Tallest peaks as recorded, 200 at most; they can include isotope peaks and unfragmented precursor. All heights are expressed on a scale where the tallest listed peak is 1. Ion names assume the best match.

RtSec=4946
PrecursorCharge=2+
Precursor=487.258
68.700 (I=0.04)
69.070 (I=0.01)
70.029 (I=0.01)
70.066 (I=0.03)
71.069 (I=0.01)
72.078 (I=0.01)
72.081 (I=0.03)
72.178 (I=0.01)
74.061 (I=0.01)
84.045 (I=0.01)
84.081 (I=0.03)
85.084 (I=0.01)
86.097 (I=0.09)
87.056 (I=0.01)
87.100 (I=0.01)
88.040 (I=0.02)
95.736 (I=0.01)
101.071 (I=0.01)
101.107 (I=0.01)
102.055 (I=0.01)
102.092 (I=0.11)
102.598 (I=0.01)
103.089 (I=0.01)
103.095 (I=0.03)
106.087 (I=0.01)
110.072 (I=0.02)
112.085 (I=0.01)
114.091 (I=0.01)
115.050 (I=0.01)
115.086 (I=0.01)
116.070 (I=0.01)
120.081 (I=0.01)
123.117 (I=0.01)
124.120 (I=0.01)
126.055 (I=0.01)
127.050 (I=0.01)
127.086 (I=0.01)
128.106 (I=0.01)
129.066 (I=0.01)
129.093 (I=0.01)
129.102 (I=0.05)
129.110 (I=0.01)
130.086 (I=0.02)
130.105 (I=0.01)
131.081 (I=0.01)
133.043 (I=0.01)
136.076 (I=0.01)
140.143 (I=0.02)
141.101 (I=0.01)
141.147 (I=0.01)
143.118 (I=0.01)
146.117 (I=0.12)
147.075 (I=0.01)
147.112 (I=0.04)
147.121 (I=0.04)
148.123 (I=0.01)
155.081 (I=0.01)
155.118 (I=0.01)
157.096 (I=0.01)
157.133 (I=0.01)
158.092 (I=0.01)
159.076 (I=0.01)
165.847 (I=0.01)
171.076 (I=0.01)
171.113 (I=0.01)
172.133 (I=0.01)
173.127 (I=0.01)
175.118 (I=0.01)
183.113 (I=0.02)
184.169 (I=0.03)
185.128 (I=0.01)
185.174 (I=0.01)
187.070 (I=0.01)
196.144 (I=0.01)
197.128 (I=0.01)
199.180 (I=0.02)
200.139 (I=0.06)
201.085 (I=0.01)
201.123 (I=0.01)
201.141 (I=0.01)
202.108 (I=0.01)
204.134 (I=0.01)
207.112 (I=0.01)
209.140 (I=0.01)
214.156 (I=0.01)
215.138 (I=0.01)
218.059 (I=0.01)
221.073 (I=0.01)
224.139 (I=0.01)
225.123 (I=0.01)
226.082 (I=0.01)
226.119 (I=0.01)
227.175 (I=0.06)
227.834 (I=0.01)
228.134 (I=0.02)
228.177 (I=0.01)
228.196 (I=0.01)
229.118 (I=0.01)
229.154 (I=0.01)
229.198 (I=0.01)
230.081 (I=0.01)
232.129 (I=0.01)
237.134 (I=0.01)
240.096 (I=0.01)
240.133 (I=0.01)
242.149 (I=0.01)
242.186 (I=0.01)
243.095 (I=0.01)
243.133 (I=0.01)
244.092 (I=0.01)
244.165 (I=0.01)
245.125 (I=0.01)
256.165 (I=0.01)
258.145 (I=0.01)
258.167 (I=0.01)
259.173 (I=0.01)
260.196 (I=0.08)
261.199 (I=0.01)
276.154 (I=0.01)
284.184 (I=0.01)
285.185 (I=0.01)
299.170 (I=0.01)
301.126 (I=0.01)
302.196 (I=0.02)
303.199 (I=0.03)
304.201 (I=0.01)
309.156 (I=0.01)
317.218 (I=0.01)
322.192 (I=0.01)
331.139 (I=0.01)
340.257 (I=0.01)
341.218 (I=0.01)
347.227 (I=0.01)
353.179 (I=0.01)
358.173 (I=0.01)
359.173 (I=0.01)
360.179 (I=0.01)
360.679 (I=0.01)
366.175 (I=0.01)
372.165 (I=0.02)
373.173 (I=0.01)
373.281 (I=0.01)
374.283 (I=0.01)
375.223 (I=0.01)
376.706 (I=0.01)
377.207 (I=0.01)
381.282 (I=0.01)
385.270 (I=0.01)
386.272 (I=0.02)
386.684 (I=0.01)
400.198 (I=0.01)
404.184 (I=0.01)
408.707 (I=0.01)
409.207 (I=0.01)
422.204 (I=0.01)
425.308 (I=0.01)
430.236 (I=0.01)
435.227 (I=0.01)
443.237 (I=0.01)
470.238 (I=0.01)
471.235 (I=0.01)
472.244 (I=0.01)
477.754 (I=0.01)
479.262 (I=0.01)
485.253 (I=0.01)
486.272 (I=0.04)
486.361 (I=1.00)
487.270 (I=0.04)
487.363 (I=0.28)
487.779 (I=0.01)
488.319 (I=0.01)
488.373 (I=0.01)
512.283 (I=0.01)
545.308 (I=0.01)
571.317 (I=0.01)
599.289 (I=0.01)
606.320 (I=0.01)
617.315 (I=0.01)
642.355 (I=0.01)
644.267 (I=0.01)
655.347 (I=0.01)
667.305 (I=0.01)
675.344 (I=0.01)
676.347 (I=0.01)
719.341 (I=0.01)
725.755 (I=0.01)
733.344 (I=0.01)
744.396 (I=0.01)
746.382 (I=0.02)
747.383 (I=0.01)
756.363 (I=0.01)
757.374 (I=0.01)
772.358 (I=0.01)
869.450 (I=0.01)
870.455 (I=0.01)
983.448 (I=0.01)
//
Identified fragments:
- 147.112: y1 +K
- 276.154: y2 +E
- 375.223: y3 +V
- 512.283: y4 +H
- 675.344: y5 +Y
- 746.382: y6 +A
- 430.236: y7^2 +L
- 228.134: b2 +NL
- 299.170: b3 +A
- 599.289: b5 +YH
- 129.102: y1-H2O
- 130.086: y1-NH3
- 258.145: y2-H2O
- 87.056: a1
- 200.139: a2
- 366.175: int HVE
- 372.165: int AYH
- 400.198: int YHV
- 471.235: int AYHV
- 485.253: int LAYH
- 72.081: Imm-V
- 84.045: Imm-E-H2O
- 84.081: Imm-K-NH3
- 86.097: Imm-L/I
- 101.107: Imm-K
- 102.055: Imm-E
- 110.072: Imm-H
- 136.076: Imm-Y
- 85.084: Imm-K-NH3 isotope
- 87.100: Imm-L/I isotope
- 130.105: y1-H2O isotope
- 201.141: a2 isotope
- 676.347: y5 isotope
- 747.383: y6 isotope
Proposed peptides:
1. NLAYHVEK (almost certain)
Elemental formula: C44H68N12O13 | Monoisotopic mass: 972.5029 Da | Explained intensity: 16% | Cleavages seen: 7 of 7 | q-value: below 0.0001 | Order not fixed by the main ion series: none

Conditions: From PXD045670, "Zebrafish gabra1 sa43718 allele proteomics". Sample species: Danio rerio. Sample details: material: whole brain homogenate. The protease here was trypsin. Instrument used: Q Exactive.